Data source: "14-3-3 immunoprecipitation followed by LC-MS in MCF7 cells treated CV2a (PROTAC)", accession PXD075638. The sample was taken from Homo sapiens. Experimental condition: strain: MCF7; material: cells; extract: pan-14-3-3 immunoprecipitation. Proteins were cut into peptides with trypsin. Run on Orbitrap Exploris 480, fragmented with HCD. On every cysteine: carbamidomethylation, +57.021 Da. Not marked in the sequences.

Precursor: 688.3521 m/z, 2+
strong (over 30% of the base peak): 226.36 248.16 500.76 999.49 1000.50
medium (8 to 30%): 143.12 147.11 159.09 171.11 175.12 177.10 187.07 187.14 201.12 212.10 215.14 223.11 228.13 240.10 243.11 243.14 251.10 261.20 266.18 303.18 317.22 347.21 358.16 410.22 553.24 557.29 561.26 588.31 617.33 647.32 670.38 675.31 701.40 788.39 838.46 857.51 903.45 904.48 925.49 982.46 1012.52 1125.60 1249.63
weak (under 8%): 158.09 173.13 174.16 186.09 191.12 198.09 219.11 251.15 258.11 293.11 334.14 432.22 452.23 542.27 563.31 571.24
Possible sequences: {"SYLSSHIANVER": "99%"}
Chemical formula: C59H94N18O20 | Mass error: +0.3 ppm | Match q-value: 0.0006 | Measured neutral mass: 1374.690 Da | Cleavage: one end was not made by the enzyme | Order not fixed by the main ion series: S1-Y2, A8-E11
What each peak is: y1-NH3 at 158.09, y1 at 175.12, a2 at 223.11, b2 at 251.10, y10^2+ at 563.31, y5 at 588.31, a6 at 647.32, b6 at 675.31, y6 at 701.40, b7 at 788.39, y7 at 838.46, y8 at 925.49, y9 at 1012.52, y10 at 1125.60